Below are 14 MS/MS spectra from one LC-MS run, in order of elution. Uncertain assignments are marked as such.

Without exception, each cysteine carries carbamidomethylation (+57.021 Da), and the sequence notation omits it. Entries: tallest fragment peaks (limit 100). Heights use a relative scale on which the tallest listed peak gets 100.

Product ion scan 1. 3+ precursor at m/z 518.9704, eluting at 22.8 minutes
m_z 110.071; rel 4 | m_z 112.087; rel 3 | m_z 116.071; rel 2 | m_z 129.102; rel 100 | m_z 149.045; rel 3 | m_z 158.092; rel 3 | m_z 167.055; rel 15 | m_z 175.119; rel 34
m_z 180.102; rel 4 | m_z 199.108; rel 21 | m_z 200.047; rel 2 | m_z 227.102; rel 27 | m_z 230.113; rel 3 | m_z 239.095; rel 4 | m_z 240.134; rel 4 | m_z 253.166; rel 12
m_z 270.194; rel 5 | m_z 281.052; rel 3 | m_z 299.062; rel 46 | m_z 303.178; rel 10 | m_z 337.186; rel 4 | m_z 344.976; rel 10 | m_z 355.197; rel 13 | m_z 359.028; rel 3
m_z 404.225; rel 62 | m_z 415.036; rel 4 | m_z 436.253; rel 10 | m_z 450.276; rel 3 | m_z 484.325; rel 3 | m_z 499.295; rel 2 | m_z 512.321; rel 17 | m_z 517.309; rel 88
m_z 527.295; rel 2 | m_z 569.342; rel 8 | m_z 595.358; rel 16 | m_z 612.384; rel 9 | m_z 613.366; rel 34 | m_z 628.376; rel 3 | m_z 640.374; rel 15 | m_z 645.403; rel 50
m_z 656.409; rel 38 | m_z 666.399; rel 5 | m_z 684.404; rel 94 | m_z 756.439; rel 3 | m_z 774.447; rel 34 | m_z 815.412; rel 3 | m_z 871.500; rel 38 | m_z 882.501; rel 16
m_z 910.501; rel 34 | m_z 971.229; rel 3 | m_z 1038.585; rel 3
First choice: LRLETAPEKLTQR (very strong)
Modified residues: none | Formula: C67H119N21O21 | Calculated monoisotopic mass: 1553.8889 Da | Residues whose order the peaks leave open: L1-R2, L3-E4
Labelled peaks: 175.119 is y1 | 303.178 is y2 | 404.225 is y3 | 517.309 is y4 | 645.403 is y5 | 774.447 is y6 | 871.500 is y7 | 436.253 is y7++ | 270.194 is b2 | 512.321 is b4 | 613.366 is b5 | 684.404 is b6 | 910.501 is b8 | 1038.585 is b9 | 158.092 is y1-NH3 | 499.295 is y4-H2O | 628.376 is y5-NH3 | 756.439 is y6-H2O | 253.166 is b2-NH3 | 595.358 is b5-H2O | 666.399 is b6-H2O | 484.325 is a4 | 656.409 is a6 | 882.501 is a8 | 199.108 is int(PE-CO) | 227.102 is int(PE) | 230.113 is int(TQ) | 337.186 is int(PEK-H2O) | 355.197 is int(PEK) | 112.087 is immonium R-NH3

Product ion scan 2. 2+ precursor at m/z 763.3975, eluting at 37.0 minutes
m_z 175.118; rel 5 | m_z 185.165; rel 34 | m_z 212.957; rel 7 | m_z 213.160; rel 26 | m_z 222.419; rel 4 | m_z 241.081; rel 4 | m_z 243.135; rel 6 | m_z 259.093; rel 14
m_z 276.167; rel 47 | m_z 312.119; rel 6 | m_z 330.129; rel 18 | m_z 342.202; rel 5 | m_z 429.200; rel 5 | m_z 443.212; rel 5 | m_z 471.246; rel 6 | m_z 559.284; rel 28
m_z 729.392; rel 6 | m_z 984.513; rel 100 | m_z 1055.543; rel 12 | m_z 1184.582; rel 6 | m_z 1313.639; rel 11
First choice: VIEEAPSAGIPADTR (very strong)
Modified residues: none | Formula: C65H108N18O24 | Calculated monoisotopic mass: 1524.7784 Da | Residues whose order the peaks leave open: V1-I2, P6-A8, G9-I10, P11-D13
Labelled peaks: 175.118 is y1 | 276.167 is y2 | 559.284 is y5 | 729.392 is y7 | 984.513 is y10 | 1055.543 is y11 | 1184.582 is y12 | 1313.639 is y13 | 213.160 is b2 | 342.202 is b3 | 471.246 is b4 | 185.165 is a2 | 241.081 is int(EE-H2O) | 243.135 is int(IE) | 259.093 is int(EE) | 312.119 is int(EEA-H2O) | 330.129 is int(EEA) | 443.212 is int(IEEA)

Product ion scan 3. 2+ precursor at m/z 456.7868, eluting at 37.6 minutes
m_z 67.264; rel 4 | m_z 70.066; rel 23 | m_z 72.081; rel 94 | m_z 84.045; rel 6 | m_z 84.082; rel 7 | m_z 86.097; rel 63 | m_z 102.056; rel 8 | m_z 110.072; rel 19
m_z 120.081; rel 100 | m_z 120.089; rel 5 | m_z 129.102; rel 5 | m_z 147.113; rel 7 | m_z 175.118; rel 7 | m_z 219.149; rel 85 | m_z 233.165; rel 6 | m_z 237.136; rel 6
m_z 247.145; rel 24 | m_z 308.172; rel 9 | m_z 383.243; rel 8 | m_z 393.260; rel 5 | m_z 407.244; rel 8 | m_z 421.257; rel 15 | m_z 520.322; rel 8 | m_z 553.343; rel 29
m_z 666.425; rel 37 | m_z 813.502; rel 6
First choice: VFLGLHVK (very strong)
Modified residues: none | Formula: C45H73N11O9 | Calculated monoisotopic mass: 911.5593 Da | Residues whose order the peaks leave open: G4-L5, H6-V7
Labelled peaks: 147.113 is y1 | 383.243 is y3 | 553.343 is y5 | 666.425 is y6 | 813.502 is y7 | 247.145 is b2 | 129.102 is y1-H2O | 219.149 is a2 | 237.136 is int(HV) | 308.172 is int(GLH) | 407.244 is int(GLHV) | 421.257 is int(LGLH) | 72.081 is immonium V | 84.082 is immonium K-NH3 | 86.097 is immonium L/I | 110.072 is immonium H | 120.081 is immonium F

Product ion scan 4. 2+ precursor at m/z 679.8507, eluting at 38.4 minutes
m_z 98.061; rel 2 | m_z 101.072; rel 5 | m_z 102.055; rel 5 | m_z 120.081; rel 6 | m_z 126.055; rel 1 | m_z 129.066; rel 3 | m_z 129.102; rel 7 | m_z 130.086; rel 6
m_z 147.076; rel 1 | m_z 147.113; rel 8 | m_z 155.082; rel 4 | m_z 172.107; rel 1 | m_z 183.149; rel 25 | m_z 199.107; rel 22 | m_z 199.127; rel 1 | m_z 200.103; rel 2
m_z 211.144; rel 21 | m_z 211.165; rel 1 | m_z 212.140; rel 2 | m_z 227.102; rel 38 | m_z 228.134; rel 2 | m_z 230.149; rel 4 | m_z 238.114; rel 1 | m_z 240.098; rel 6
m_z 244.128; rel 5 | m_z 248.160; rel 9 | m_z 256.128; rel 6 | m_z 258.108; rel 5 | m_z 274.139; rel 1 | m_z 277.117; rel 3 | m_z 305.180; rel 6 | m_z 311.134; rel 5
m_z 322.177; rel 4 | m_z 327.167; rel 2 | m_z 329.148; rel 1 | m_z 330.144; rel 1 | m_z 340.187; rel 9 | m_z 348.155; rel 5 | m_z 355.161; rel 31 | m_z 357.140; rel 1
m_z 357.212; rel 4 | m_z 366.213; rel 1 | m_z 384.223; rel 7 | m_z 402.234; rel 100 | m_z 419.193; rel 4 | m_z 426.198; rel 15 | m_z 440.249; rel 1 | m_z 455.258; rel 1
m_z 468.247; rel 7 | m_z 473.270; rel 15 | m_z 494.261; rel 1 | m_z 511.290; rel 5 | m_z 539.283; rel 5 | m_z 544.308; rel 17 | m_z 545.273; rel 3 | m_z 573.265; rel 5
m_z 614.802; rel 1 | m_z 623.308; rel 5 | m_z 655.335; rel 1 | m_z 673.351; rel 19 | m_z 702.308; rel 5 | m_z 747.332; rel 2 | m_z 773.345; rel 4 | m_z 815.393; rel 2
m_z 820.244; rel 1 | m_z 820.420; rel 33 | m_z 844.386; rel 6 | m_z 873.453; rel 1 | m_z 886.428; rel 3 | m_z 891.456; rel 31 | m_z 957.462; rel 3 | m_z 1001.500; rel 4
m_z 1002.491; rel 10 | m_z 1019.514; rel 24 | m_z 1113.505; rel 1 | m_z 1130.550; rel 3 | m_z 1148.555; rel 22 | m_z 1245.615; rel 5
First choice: LPEQAFEAAPGTK (very strong)
Modified residues: none | Formula: C61H95N15O20 | Calculated monoisotopic mass: 1357.6878 Da | Residues whose order the peaks leave open: none
Labelled peaks: 147.113 is y1 | 248.160 is y2 | 305.180 is y3 | 402.234 is y4 | 473.270 is y5 | 544.308 is y6 | 673.351 is y7 | 820.420 is y8 | 891.456 is y9 | 1019.514 is y10 | 1148.555 is y11 | 1245.615 is y12 | 623.308 is y12++ | 211.144 is b2 | 340.187 is b3 | 468.247 is b4 | 539.283 is b5 | 815.393 is b7 | 886.428 is b8 | 957.462 is b9 | 129.102 is y1-H2O | 130.086 is y1-NH3 | 230.149 is y2-H2O | 384.223 is y4-H2O | 455.258 is y5-H2O | 655.335 is y7-H2O | 873.453 is y9-H2O | 1001.500 is y10-H2O | 1002.491 is y10-NH3 | 1130.550 is y11-H2O | 322.177 is b3-H2O | 183.149 is a2 | 440.249 is a4 | 511.290 is a5 | 155.082 is int(PG) | 172.107 is int(QA-CO) | 199.107 is int(PE-CO) | 200.103 is int(QA) | 227.102 is int(PE) | 240.098 is int(EQ-H2O) | 256.128 is int(PGT) | 258.108 is int(EQ) | 277.117 is int(FE) | 311.134 is int(EQA-H2O) | 327.167 is int(APGT) | 329.148 is int(EQA) | 330.144 is int(AFE-H2O) | 348.155 is int(AFE) | 355.161 is int(PEQ) | 419.193 is int(AFEA) | 426.198 is int(PEQA) | 573.265 is int(PEQAF) | 702.308 is int(PEQAFE) | 101.072 is immonium Q | 102.055 is immonium E | 120.081 is immonium F

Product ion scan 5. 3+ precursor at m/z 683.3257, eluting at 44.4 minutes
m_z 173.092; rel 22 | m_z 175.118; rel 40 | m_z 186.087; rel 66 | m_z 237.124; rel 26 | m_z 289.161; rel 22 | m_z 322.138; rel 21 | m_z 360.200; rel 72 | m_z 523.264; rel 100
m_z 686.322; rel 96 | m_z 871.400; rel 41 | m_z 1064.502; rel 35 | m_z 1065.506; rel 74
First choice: AATYGVKEEDLGQYYANR (strong)
Modified residues: none | Formula: C90H134N24O31 | Calculated monoisotopic mass: 2046.9647 Da | Residues whose order the peaks leave open: A1-D10, G12-Q13
Labelled peaks: 175.118 is y1 | 289.161 is y2 | 360.200 is y3 | 523.264 is y4 | 686.322 is y5 | 871.400 is y7 | 1064.502 is b10 | 173.092 is int(AT) | 186.087 is int(GQ) | 322.138 is int(TYG)

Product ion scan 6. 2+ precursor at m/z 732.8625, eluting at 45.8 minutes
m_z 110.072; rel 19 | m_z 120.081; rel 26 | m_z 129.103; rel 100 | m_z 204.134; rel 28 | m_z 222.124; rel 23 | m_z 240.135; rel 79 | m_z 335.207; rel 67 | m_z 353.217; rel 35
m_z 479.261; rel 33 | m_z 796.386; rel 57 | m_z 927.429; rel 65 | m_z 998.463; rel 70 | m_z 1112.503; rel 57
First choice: [-17.0265]-QKLNAMSTEFQGK (very strong)
Modified residues: cyclisation to pyroglutamate on the N-terminus | Formula: C63H101N17O21S | Calculated monoisotopic mass: 1463.7079 Da | Residues whose order the peaks leave open: Q1-K2, S7-E9, F10-Q11, G12-K13
Labelled peaks: 204.134 is y2 | 479.261 is y4 | 796.386 is y7 | 927.429 is y8 | 998.463 is y9 | 1112.503 is y10 | 240.135 is b2 | 353.217 is b3 | 129.103 is y1-H2O | 222.124 is b2-H2O | 335.207 is b3-H2O | 120.081 is immonium F

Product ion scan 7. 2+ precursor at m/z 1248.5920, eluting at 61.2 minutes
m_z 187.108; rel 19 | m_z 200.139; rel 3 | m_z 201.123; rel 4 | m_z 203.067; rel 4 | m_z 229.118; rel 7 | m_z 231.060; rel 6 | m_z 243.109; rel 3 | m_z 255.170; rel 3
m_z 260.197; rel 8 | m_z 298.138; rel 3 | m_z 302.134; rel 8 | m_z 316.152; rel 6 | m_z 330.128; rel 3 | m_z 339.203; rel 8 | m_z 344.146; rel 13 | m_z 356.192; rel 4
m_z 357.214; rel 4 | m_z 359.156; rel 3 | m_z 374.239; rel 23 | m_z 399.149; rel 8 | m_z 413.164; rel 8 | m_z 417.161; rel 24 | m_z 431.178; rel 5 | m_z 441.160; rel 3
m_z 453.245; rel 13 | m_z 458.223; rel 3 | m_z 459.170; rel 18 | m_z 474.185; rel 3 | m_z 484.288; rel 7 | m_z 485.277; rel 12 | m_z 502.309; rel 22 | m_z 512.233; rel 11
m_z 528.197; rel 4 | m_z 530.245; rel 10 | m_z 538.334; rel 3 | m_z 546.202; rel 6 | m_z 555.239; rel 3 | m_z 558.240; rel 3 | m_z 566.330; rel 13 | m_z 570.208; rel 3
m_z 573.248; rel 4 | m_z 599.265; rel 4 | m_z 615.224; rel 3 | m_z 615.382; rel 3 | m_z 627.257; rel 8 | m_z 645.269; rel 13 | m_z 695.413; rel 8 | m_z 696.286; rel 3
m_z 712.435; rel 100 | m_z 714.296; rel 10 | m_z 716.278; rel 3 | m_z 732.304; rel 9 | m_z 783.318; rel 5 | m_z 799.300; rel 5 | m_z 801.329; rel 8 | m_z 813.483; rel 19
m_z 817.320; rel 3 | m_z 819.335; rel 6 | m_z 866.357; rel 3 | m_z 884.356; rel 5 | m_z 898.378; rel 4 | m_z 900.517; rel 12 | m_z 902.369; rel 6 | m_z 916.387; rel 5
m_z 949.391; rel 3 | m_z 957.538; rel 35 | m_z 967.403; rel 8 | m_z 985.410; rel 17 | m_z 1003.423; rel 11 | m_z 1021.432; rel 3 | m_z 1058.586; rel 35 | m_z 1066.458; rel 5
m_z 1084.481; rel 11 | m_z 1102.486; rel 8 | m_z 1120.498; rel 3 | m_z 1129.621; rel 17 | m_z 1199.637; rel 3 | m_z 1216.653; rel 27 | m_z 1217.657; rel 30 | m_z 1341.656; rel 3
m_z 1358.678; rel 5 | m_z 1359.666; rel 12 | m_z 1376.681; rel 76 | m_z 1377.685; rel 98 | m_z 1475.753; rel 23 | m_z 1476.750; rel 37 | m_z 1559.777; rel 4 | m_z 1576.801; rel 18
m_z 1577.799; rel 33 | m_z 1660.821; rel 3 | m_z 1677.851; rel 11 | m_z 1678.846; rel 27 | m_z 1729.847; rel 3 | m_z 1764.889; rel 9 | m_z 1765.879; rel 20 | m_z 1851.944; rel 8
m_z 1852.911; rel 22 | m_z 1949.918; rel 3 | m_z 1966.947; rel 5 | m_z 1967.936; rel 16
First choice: SVDDLDSSTTVCSATGSTPIQNIK (very strong)
Modified residues: only the fixed ones | Formula: C101H170N28O43S | Calculated monoisotopic mass: 2495.1697 Da | Residues whose order the peaks leave open: S1-V2, I20-Q21, I23-K24
Labelled peaks: 260.197 is y2 | 374.239 is y3 | 615.382 is y5 | 712.435 is y6 | 813.483 is y7 | 900.517 is y8 | 957.538 is y9 | 1058.586 is y10 | 1129.621 is y11 | 1216.653 is y12 | 1376.681 is y13 | 1475.753 is y14 | 1576.801 is y15 | 1677.851 is y16 | 1764.889 is y17 | 1966.947 is y19 | 187.108 is b2 | 302.134 is b3 | 417.161 is b4 | 530.245 is b5 | 645.269 is b6 | 732.304 is b7 | 819.335 is b8 | 1021.432 is b10 | 1120.498 is b11 | 357.214 is y3-NH3 | 484.288 is y4-H2O | 485.277 is y4-NH3 | 695.413 is y6-NH3 | 1199.637 is y12-NH3 | 1358.678 is y13-H2O | 1359.666 is y13-NH3 | 1559.777 is y15-NH3 | 1660.821 is y16-NH3 | 1949.918 is y19-NH3 | 399.149 is b4-H2O | 512.233 is b5-H2O | 627.257 is b6-H2O | 714.296 is b7-H2O | 801.329 is b8-H2O | 902.369 is b9-H2O | 1003.423 is b10-H2O | 1102.486 is b11-H2O | 201.123 is int(TV) | 203.067 is int(DS) | 229.118 is int(DL) | 231.060 is int(DD) | 243.109 is int(QN) | 298.138 is int(LDS-H2O) | 316.152 is int(LDS) | 330.128 is int(VDD) | 339.203 is int(PIQ) | 344.146 is int(DDL) | 356.192 is int(IQN) | 431.178 is int(DLDS) | 453.245 is int(PIQN) | 459.170 is int(DDLD) | 566.330 is int(PIQNI) | 1217.657 is y12 isotope | 1377.685 is y13 isotope | 1476.750 is y14 isotope | 1577.799 is y15 isotope

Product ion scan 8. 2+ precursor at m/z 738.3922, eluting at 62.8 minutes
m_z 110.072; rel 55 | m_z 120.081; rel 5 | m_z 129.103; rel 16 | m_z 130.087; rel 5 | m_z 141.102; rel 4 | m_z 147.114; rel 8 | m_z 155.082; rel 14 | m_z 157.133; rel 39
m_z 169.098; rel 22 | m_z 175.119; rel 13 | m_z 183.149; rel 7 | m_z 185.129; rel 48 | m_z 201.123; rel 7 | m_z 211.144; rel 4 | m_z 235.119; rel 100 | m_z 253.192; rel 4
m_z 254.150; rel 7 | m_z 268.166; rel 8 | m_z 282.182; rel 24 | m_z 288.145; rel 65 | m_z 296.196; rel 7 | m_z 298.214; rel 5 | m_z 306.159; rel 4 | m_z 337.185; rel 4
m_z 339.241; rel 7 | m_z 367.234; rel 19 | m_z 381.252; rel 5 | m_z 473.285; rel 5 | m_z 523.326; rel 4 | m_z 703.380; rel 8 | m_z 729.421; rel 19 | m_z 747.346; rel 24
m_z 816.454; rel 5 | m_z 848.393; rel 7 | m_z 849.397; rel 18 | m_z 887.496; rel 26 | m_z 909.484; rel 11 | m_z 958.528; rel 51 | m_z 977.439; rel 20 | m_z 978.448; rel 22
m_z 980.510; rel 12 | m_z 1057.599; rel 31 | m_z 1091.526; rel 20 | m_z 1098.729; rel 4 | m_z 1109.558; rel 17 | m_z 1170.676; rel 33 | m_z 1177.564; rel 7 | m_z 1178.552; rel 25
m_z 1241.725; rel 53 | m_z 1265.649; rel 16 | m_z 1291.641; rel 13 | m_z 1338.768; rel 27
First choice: LPGVEATVNFATEK (strong)
Modified residues: none | Formula: C66H106N16O22 | Calculated monoisotopic mass: 1474.7668 Da | Residues whose order the peaks leave open: L1-P2, T7-E13
Labelled peaks: 147.114 is y1 | 909.484 is y8 | 980.510 is y9 | 1109.558 is y10 | 1265.649 is y12 | 211.144 is b2 | 268.166 is b3 | 367.234 is b4 | 129.103 is y1-H2O | 130.087 is y1-NH3 | 1091.526 is y10-H2O | 183.149 is a2 | 339.241 is a4 | 120.081 is immonium F
Probably co-isolated: AILSLETPESMQR (2+), giving 175.119 is y1 | 185.129 is b2 | 298.214 is b3 | 747.346 is y6 | 848.393 is y7 | 977.439 is y8 | 1177.564 is y10

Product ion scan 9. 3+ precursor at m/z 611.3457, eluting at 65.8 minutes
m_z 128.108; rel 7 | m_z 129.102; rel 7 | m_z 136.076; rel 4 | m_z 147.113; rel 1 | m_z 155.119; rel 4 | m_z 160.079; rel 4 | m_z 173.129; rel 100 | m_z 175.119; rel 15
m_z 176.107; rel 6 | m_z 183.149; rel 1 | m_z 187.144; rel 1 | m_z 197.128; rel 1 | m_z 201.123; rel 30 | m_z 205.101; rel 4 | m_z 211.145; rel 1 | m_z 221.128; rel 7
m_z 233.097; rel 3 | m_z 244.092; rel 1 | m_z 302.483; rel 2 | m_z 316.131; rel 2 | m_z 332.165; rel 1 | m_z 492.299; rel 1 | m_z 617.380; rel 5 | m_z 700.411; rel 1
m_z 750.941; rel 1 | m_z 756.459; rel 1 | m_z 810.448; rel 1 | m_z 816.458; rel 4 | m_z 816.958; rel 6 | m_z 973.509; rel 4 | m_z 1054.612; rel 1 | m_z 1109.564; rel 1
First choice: TVMTTLNGQLRPVFVR (strong)
Modified residues: none | Formula: C81H138N24O22S | Calculated monoisotopic mass: 1831.0138 Da | Residues whose order the peaks leave open: T1-V2, T5-R11, P12-V15
Labelled peaks: 175.119 is y1 | 617.380 is y5 | 700.411 is y12++ | 750.941 is y13++ | 816.458 is y14++ | 201.123 is b2 | 332.165 is b3 | 756.459 is y6-NH3 | 1054.612 is y9-NH3 | 173.129 is a2 | 197.128 is int(PV) | 205.101 is int(MT-CO) | 233.097 is int(MT) | 816.958 is y14++ isotope

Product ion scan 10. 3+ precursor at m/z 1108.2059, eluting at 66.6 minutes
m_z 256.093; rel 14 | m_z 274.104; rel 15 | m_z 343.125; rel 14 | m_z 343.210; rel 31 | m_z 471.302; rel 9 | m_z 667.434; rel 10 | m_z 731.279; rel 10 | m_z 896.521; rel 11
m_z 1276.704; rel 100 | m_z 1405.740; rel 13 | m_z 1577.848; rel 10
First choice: DASSSEATPIADAVTAEETAEPAPDASAPVKPAR (weak)
Labelled peaks: 343.210 is y3 | 471.302 is y4 | 667.434 is y6 | 896.521 is y9 | 1276.704 is y13 | 1405.740 is y14 | 1577.848 is y16 | 274.104 is b3 | 256.093 is b3-H2O | 343.125 is b4-H2O | 731.279 is b8-H2O

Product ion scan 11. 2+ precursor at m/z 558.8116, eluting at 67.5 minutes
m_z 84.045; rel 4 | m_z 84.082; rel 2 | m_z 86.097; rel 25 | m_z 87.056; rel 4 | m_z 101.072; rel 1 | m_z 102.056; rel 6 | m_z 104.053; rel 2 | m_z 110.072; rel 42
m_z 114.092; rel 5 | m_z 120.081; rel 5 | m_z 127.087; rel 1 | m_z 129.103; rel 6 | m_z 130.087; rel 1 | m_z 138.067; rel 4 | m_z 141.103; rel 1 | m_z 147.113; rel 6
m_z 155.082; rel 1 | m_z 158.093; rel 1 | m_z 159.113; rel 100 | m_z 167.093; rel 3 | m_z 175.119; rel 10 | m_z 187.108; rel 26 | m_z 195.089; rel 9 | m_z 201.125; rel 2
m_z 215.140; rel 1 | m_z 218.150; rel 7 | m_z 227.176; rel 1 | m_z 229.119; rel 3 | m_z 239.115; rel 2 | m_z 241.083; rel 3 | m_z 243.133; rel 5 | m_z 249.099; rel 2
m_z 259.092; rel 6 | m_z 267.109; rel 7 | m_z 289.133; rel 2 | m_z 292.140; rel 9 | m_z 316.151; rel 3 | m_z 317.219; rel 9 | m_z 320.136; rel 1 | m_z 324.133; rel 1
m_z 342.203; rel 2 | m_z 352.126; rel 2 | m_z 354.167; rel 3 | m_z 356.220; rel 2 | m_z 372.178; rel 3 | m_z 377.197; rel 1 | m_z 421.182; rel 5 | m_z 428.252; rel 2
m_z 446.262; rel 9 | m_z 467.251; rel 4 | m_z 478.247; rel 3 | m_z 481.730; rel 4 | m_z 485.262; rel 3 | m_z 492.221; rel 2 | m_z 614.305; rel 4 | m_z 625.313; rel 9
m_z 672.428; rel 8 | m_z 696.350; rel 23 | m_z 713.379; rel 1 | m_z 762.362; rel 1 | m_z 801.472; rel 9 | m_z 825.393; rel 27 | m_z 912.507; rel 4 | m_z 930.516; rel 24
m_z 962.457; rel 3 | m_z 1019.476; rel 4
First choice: SVEELLEVAK (very strong)
Modified residues: none | Formula: C49H85N11O18 | Calculated monoisotopic mass: 1115.6074 Da | Residues whose order the peaks leave open: S1-V2
Labelled peaks: 147.113 is y1 | 218.150 is y2 | 317.219 is y3 | 446.262 is y4 | 672.428 is y6 | 801.472 is y7 | 930.516 is y8 | 187.108 is b2 | 316.151 is b3 | 129.103 is y1-H2O | 130.087 is y1-NH3 | 201.125 is y2-NH3 | 428.252 is y4-H2O | 912.507 is y8-H2O | 159.113 is a2 | 215.140 is int(EL-CO) | 227.176 is int(LL) | 229.119 is int(VE) | 241.083 is int(EE-H2O) | 243.133 is int(EL) | 259.092 is int(EE) | 342.203 is int(LEV) | 354.167 is int(EEL-H2O) | 356.220 is int(ELL) | 372.178 is int(EEL) | 485.262 is int(EELL) | 84.045 is immonium E-H2O | 84.082 is immonium K-NH3 | 86.097 is immonium L/I | 102.056 is immonium E

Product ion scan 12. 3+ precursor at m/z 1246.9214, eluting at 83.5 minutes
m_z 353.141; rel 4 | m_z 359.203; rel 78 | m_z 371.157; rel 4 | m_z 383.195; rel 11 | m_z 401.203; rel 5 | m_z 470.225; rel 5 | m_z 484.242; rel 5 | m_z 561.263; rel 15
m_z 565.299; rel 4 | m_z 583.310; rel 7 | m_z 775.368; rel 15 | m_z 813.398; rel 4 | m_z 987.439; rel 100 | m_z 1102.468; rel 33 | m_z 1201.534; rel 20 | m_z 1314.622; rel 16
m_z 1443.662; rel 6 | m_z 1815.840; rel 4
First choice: LGTETVTEQQQVTADVSHEEIELVDPDVDSDPSR (strong)
Modified residues: none | Formula: C155H248N42O65 | Calculated monoisotopic mass: 3737.7392 Da | Residues whose order the peaks leave open: L1-E4, T5-I21, P26-D29, S30-D31, P32-R34
Labelled peaks: 359.203 is y3 | 561.263 is y5 | 987.439 is y9 | 1102.468 is y10 | 1201.534 is y11 | 1314.622 is y12 | 1443.662 is y13 | 401.203 is b4 | 383.195 is b4-H2O | 484.242 is b5-H2O | 583.310 is b6-H2O | 813.398 is b8-H2O

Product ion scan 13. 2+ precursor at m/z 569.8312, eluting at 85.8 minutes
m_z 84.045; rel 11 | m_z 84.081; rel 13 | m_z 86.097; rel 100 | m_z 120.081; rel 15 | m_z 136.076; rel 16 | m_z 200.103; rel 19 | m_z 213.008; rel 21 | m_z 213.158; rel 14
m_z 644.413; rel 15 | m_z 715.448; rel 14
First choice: [-17.0265]-QLAQAGLVLSR (weak) / [-17.0265]-QLAQAGLVISR (very weak)
Labelled peaks for the first candidate: 644.413 is y6 | 715.448 is y7 | 84.045 is a1 | 200.103 is int(AQ) | 213.158 is int(LV) | 86.097 is immonium L/I

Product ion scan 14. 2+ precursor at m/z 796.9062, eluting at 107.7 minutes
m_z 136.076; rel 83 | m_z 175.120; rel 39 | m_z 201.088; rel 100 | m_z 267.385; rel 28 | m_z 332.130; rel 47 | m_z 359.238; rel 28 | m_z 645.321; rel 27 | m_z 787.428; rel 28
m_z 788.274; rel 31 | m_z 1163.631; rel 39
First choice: AEMVDFIDAELLAR (strong)
Modified residues: none | Formula: C70H113N17O23S | Calculated monoisotopic mass: 1591.7916 Da | Residues whose order the peaks leave open: A1-E2, V4-I7, D8-L11, L12-A13
Labelled peaks: 175.120 is y1 | 359.238 is y3 | 787.428 is y7 | 201.088 is b2 | 332.130 is b3

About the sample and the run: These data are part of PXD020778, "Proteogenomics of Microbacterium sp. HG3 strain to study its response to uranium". The sample under study is from Microbacterium sp. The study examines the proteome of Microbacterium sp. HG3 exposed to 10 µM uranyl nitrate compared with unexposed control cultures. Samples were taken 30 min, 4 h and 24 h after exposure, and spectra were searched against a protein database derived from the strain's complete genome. Recorded for this sample: strain: HG3. The proteins underwent trypsin digestion. The measurements were made on Q Exactive HF.